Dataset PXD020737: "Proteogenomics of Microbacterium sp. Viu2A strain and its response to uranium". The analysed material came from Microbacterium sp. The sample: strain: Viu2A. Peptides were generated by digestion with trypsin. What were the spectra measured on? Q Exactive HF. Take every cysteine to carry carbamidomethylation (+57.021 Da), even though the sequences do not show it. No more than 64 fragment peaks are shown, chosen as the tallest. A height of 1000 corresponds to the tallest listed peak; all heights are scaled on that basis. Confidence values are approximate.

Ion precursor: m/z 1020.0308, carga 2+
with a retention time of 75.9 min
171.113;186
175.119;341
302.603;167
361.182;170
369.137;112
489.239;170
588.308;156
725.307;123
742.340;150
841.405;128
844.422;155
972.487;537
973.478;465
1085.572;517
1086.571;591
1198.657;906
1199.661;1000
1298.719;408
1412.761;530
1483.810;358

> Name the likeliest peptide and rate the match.
VAEEQANVLIQNAAVQADR
Assignment confidence: 99%

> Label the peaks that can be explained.
171.113 is b2, 175.119 is y1, 361.182 is y3, 489.239 is y4, 588.308 is y5, 725.307 is b7-NH3, 742.340 is b7, 841.405 is b8, 844.422 is y8, 972.487 is y9, 1085.572 is y10, 1086.571 is y10 M+1, 1198.657 is y11, 1199.661 is y11 M+1

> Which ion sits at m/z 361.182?
m/z 361.182 is due to y3, that is, the last 3 residues (ADR), charge 1+.